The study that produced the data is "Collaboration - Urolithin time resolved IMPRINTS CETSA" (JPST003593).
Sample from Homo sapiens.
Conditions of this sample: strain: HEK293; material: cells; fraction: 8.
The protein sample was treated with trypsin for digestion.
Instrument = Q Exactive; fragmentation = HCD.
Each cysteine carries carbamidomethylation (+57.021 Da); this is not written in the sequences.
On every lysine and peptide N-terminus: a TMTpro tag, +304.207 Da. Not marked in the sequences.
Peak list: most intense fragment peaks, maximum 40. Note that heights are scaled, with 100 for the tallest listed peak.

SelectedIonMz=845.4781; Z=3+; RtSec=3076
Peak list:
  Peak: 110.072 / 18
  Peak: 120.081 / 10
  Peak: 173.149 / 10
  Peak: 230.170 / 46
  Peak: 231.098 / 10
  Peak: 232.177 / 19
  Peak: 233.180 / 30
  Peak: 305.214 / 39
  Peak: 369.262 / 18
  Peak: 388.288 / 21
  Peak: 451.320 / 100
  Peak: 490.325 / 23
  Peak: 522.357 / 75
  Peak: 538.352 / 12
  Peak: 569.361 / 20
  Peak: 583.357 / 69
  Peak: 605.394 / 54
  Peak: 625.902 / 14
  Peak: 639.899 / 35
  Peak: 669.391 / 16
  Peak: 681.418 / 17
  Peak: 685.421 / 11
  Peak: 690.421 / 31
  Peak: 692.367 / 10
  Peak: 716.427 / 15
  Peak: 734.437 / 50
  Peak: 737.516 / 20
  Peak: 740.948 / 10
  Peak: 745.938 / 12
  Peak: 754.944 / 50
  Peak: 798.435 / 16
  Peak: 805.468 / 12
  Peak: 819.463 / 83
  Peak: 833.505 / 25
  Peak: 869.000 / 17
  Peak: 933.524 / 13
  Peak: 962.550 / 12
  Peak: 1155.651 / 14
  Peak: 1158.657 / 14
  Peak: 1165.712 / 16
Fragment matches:
231.098: TE internal
305.214: cleaved tag
369.262: b1++
451.320: y1
490.325: b3++
522.357: y2
583.357: b5++
605.394: y3-CH4SO
639.899: b6++
669.391: y3
681.418: b7-H2O++
690.421: b7++
734.437: y4-CH4SO
737.516: b1
745.938: b8-H2O++
754.944: b8++
798.435: y4
819.463: b9++
833.505: y5-CH4SO
869.000: b10++
933.524: b11++
962.550: y6-CH4SO
1165.712: b5
Top hit: KLEGELTEEVEM[+15.9949]AK
Conf.: firm
Chemical formula: C92[13C]21H191N19[15N]6O36S | Monoisotopic mass: 2533.4131 Da | Share of listed intensity explained: 74% | Bonds covered: 11 of 13 | Source protein: Structural maintenance of chromosomes protein 1A (SMC1A, Q14683) | Residues: 454-467 | Organism: Homo sapiens